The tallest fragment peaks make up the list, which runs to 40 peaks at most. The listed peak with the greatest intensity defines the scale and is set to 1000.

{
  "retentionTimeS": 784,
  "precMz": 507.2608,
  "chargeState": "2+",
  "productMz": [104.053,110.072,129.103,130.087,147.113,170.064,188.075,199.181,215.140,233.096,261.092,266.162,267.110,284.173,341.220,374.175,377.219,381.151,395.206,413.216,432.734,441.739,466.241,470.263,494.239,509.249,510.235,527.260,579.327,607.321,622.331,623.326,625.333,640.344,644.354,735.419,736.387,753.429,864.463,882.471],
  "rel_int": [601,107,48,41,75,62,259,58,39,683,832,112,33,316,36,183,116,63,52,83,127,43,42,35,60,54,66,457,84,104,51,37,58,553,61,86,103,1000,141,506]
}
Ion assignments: {"y1 +K": 147.113, "y2 +H": 284.173, "y3 +E": 413.216, "y4 +N": 527.260, "y5 +I": 640.344, "y6 +L": 753.429, "y6 2+": 377.219, "y7 +E": 882.471, "y7 2+": 441.739, "b2 +ME": 261.092, "b3 +L": 374.175, "y1-H2O": 129.103, "y1-NH3": 130.087, "y2-H2O": 266.162, "y3-H2O": 395.206, "y4-H2O": 509.249, "y4-NH3": 510.235, "y5-H2O": 622.331, "y6-H2O": 735.419, "y7-H2O": 864.463, "y7-H2O 2+": 432.734, "a2": 233.096, "internal-EH": 267.110, "internal-LIN": 341.220, "internal-NEH": 381.151, "internal-ELIN": 470.263, "internal-INEH": 494.239, "Imm-M": 104.053, "Imm-H": 110.072}
Ranking:
  MELINEHK (confidence 0.99)
PTMs: none | Elemental formula: C43H72N12O14S | Mass error: +5.8 ppm | Matched intensity: 88% | Cleavages seen: 7 of 7 | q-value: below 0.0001 | Protein match: Rubrerythrin (MMP1136, Q6LY55) | Location: 1-8 | Species: Methanococcus maripaludis

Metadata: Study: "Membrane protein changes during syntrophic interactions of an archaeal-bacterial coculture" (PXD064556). Organisms in this study: Nitratidesulfovibrio vulgaris str. Hildenborough and Methanococcus maripaludis S2. The sample: material: whole cells; medium: CCMA medium, anaerobic, 37 °C; time: stationary phase. The protein sample was treated with trypsin for digestion. Mass spectrometer: Orbitrap Exploris 480. Fragmentation method: HCD.